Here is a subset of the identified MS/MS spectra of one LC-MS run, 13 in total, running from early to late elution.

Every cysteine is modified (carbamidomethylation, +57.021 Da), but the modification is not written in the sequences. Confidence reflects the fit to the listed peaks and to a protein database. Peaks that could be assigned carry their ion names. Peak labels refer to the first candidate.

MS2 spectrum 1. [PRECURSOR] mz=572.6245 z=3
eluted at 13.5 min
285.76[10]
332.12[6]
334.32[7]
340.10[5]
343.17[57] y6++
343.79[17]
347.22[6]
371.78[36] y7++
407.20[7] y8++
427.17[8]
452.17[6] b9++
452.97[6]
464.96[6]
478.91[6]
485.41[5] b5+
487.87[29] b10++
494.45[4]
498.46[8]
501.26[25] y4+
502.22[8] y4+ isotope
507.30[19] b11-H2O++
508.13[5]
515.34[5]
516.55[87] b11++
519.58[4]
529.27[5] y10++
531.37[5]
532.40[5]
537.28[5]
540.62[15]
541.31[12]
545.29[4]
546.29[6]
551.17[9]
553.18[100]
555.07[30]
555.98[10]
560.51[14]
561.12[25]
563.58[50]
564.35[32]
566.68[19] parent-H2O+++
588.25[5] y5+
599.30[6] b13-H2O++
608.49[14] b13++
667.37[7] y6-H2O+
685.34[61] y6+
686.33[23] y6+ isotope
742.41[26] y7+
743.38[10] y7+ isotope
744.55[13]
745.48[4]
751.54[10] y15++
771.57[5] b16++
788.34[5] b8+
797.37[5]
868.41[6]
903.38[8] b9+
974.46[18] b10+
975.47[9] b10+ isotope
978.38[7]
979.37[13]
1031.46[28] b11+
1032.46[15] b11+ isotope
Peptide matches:
1. ITAKASSEDAGPSPQTR (99%)
Elemental formula: C70H118N22O28
Theoretical neutral mass: 1714.8486 Da
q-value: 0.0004
Cleavage: one end was not made by the enzyme

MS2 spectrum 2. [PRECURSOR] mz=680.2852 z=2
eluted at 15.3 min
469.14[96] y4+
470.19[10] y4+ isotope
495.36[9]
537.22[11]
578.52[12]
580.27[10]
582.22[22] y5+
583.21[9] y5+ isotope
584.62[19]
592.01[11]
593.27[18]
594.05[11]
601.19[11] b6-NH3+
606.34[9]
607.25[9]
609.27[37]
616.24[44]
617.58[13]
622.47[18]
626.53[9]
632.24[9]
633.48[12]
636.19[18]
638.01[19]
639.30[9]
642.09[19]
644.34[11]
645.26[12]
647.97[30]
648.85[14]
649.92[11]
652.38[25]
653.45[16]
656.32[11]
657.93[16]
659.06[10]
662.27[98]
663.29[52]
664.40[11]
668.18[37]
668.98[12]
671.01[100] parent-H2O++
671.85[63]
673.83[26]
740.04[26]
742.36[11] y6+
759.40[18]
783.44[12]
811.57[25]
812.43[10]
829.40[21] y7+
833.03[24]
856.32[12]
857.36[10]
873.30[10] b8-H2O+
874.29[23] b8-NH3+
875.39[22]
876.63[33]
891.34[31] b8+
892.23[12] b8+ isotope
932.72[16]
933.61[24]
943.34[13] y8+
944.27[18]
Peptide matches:
1. SSNQNSCLPSHE (99%)
Elemental formula: C52H82N18O23S
Theoretical neutral mass: 1358.5521 Da
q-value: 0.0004
Cleavage: one end was not made by the enzyme

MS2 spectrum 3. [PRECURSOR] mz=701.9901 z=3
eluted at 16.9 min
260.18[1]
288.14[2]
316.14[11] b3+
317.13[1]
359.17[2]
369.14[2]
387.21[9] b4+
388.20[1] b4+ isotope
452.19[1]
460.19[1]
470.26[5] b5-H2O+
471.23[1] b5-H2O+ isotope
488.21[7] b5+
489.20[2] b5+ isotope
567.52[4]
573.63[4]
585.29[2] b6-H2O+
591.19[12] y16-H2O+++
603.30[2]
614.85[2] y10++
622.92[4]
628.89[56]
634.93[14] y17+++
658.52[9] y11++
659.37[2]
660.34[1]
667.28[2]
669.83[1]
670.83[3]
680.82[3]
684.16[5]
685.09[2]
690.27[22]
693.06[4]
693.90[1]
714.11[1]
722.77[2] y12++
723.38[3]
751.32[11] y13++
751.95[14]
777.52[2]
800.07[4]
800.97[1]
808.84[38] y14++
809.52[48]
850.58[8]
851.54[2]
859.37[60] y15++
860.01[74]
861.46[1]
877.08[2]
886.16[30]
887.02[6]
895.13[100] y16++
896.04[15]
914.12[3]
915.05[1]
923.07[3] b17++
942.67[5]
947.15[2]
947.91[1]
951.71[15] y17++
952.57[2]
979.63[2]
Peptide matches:
1. SDIATN[Deamidated]GESPTECKSHELK (95%)
Elemental formula: C85H138N24O36S
Theoretical neutral mass: 2102.9426 Da
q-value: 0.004

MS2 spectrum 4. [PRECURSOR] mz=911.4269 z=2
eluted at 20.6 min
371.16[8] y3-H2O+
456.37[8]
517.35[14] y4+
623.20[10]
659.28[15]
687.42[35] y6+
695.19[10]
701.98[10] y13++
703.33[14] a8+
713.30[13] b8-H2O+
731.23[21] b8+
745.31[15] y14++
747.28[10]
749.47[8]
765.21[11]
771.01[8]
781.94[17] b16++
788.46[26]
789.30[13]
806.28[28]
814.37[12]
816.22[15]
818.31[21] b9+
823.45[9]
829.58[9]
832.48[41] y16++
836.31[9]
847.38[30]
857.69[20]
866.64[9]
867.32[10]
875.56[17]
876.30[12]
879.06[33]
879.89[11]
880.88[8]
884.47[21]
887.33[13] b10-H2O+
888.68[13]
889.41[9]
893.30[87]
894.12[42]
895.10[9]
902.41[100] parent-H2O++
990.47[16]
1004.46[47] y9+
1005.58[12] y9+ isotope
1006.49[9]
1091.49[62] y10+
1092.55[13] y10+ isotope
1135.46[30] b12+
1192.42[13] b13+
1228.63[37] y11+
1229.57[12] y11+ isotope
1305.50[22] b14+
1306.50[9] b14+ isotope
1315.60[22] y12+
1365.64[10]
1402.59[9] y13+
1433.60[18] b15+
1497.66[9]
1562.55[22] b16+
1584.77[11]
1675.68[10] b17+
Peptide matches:
1. ASSSSSSHSSTEGLQELK (99%)
Elemental formula: C72H120N22O33
Theoretical neutral mass: 1820.8388 Da
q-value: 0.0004
Cleavage: one end was not made by the enzyme

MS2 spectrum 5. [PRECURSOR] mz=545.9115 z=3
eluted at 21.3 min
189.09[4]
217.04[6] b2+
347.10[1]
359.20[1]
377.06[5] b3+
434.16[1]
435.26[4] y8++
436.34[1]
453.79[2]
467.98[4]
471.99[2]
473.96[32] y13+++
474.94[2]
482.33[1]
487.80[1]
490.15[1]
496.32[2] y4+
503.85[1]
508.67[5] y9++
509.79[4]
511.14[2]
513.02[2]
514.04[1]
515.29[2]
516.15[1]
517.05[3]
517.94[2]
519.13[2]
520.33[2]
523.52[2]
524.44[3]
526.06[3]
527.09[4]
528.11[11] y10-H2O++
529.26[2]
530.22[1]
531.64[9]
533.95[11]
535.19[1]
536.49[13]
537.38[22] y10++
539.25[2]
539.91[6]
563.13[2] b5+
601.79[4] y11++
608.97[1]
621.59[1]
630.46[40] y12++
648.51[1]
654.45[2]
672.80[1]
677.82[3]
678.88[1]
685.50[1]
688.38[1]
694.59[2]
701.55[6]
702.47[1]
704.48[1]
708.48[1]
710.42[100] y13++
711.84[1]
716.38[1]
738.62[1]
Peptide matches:
1. SECGEGFSQSAHLAR (99%)
Elemental formula: C66H102N22O25S
Theoretical neutral mass: 1634.7107 Da
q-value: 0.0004
Cleavage: one end was not made by the enzyme

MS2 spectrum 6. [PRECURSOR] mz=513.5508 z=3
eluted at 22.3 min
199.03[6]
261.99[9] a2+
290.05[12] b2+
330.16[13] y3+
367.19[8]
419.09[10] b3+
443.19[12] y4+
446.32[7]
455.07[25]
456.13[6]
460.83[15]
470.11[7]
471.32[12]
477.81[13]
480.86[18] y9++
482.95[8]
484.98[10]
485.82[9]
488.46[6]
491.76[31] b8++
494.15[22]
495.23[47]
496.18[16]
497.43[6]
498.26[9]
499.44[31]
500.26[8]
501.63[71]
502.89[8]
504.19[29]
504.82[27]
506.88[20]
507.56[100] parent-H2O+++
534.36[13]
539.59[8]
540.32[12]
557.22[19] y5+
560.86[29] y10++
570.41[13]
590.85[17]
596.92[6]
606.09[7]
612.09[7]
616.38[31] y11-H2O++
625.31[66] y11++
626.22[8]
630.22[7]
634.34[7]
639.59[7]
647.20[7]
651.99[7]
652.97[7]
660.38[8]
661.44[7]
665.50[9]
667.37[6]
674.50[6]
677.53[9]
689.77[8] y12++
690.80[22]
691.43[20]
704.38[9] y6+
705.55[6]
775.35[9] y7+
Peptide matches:
1. CEECGKAFNLSSH (99%)
Elemental formula: C62H95N19O23S2
Theoretical neutral mass: 1537.6290 Da
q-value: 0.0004
Cleavage: one end was not made by the enzyme

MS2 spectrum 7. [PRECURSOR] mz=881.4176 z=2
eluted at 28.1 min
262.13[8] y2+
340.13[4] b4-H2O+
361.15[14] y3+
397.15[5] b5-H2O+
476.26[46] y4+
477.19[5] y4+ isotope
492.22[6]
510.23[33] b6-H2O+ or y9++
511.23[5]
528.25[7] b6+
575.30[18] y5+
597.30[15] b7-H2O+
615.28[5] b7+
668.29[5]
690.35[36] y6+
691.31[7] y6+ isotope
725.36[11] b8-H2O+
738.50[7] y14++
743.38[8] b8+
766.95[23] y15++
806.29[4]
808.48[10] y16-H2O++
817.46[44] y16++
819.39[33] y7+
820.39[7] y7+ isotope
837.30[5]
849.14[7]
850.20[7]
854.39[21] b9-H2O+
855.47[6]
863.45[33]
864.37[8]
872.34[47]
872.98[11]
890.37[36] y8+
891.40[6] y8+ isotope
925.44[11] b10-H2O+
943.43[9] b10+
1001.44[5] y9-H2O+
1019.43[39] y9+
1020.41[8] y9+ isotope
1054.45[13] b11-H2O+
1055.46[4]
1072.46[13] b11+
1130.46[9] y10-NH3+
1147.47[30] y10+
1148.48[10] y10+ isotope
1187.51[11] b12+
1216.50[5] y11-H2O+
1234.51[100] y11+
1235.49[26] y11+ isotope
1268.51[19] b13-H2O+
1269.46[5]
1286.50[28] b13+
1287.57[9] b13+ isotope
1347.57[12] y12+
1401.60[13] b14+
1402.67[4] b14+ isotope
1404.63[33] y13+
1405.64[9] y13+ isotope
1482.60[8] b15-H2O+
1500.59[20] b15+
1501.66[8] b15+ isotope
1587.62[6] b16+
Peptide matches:
1. QTGAGLSQEAEDVDVSR (99%)
Elemental formula: C70H116N22O31
Theoretical neutral mass: 1760.8177 Da
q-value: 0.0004
Cleavage: one end was not made by the enzyme

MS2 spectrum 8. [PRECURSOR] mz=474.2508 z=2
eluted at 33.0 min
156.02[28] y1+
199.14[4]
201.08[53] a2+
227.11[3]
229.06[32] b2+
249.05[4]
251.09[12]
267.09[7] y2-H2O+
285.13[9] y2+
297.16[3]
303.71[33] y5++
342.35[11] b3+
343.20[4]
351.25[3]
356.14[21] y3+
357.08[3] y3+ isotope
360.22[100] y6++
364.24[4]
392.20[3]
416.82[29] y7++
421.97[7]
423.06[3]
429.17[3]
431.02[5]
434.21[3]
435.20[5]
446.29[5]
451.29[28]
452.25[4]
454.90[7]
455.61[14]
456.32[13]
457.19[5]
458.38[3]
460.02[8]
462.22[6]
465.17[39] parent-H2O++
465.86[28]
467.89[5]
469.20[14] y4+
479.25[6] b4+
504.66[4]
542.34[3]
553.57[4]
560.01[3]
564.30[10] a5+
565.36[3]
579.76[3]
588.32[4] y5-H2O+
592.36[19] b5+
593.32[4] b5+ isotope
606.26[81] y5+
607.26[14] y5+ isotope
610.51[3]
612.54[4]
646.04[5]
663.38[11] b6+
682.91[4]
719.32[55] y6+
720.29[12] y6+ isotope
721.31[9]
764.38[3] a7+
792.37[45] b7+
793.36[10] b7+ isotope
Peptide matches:
1. DILHLAEH (99%)
Elemental formula: C42H66N12O13
Theoretical neutral mass: 946.4872 Da
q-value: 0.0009
Cleavage: one end was not made by the enzyme

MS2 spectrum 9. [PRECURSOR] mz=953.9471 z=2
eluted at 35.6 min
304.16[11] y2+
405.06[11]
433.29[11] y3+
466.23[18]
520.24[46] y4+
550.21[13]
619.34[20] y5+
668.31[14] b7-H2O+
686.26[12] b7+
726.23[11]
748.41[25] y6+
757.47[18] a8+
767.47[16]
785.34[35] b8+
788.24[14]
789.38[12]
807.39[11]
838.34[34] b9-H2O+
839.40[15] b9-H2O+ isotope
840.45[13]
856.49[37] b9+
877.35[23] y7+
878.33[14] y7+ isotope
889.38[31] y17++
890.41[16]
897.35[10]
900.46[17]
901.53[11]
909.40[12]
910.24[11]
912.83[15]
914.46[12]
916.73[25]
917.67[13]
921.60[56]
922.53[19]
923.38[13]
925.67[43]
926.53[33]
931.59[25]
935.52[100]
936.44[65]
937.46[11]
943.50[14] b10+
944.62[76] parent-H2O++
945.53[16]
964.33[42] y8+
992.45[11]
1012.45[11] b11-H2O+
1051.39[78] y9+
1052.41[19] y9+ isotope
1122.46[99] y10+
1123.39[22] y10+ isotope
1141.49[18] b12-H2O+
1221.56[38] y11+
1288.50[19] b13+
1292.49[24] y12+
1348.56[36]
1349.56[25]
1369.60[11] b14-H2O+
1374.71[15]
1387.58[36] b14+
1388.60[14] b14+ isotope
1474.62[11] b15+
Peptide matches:
1. EAITEAAVASSEEVSEER (99%)
Elemental formula: C77H127N21O35
Theoretical neutral mass: 1905.8803 Da
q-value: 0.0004
Cleavage: one end was not made by the enzyme

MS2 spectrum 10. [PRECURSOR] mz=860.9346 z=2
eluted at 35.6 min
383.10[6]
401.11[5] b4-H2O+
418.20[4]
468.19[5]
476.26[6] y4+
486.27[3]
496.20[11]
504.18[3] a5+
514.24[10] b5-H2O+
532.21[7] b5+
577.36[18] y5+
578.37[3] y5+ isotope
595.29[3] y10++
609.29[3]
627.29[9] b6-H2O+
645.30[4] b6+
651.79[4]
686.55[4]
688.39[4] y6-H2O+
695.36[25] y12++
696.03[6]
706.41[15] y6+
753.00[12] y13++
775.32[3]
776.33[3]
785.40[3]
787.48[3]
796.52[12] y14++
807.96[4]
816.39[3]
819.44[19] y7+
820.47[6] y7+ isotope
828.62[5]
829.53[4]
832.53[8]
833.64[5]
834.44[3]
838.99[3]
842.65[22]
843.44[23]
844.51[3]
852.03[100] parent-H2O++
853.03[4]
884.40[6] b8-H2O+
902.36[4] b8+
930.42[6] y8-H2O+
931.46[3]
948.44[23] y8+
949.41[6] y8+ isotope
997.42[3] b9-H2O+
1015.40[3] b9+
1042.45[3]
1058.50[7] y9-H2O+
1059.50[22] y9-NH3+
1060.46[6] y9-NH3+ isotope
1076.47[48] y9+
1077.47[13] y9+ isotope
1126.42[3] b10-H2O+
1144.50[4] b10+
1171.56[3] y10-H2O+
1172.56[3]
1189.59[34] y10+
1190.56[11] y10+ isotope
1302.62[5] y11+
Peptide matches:
1. ESDSLIQELETSNKK (99%)
Elemental formula: C71H121N19O30
Theoretical neutral mass: 1719.8527 Da
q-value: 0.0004
Cleavage: one end was not made by the enzyme

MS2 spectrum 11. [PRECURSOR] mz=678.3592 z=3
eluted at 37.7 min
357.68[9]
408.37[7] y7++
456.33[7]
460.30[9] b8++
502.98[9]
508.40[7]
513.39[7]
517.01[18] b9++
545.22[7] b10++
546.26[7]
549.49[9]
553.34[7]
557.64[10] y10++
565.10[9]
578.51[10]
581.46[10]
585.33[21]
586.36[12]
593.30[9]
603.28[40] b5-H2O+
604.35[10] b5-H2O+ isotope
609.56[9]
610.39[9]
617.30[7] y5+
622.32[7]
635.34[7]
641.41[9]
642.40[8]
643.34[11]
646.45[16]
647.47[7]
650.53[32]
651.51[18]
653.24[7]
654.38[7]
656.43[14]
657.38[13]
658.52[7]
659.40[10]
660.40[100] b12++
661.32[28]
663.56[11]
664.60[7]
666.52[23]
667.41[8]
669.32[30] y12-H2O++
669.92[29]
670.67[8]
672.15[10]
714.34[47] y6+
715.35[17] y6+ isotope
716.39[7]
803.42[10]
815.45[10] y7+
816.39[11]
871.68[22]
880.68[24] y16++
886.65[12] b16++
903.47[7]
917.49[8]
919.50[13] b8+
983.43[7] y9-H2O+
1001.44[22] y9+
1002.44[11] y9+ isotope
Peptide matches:
1. LCPHLGQILGETPQNLSR (99%)
Elemental formula: C87H145N27O27S
Theoretical neutral mass: 2032.0524 Da
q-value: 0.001
Cleavage: one end was not made by the enzyme

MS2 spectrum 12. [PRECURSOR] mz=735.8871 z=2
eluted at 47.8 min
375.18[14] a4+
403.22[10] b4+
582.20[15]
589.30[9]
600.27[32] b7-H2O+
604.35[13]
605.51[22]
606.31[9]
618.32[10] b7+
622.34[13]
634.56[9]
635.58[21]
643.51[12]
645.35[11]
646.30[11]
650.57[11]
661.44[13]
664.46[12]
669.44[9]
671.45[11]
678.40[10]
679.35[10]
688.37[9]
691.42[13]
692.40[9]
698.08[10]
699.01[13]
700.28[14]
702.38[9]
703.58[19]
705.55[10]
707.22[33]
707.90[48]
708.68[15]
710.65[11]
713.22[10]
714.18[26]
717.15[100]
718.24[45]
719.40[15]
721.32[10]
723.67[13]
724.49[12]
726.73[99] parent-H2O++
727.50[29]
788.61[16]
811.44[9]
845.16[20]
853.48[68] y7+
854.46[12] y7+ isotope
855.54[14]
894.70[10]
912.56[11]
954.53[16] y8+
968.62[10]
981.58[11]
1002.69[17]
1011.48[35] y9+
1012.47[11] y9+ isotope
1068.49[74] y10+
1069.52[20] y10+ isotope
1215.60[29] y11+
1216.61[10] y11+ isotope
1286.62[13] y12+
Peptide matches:
1. PSAFGGTPTFTLFK (90%)
Elemental formula: C71H103N15O19
Theoretical neutral mass: 1469.7555 Da
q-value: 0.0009
Cleavage: one end was not made by the enzyme

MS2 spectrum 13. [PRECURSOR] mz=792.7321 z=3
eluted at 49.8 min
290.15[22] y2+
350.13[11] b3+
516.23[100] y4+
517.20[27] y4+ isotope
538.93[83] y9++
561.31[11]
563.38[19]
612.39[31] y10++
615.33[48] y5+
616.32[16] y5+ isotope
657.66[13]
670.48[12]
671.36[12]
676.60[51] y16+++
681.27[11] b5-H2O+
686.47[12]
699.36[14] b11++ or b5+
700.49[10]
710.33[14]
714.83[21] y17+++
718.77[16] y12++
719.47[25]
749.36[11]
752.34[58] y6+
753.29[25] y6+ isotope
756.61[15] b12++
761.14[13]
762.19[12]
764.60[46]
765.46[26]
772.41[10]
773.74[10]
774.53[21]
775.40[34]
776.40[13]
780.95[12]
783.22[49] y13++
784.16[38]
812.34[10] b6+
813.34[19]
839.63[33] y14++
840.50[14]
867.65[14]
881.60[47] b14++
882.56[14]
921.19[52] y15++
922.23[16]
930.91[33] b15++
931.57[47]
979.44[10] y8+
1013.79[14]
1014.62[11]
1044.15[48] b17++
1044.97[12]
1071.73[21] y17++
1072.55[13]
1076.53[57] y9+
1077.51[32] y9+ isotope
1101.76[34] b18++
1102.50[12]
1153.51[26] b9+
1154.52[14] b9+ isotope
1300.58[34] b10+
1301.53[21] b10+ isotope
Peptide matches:
1. SFDWYLKNVFPNLHVPEDR (99%)
Elemental formula: C112H158N28O30
Theoretical neutral mass: 2375.1699 Da
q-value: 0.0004

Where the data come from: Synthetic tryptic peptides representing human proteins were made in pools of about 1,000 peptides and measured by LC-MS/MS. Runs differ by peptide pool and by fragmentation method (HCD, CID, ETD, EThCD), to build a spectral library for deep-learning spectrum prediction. Conditions of this sample: run type: standard; material: synthetic tryptic peptide pool. The peptide ions were fragmented by CID; the mass spectrometer was Orbitrap Fusion ETD. Fragment tolerance: 0.5 m/z. Sample: chemically synthesised peptides.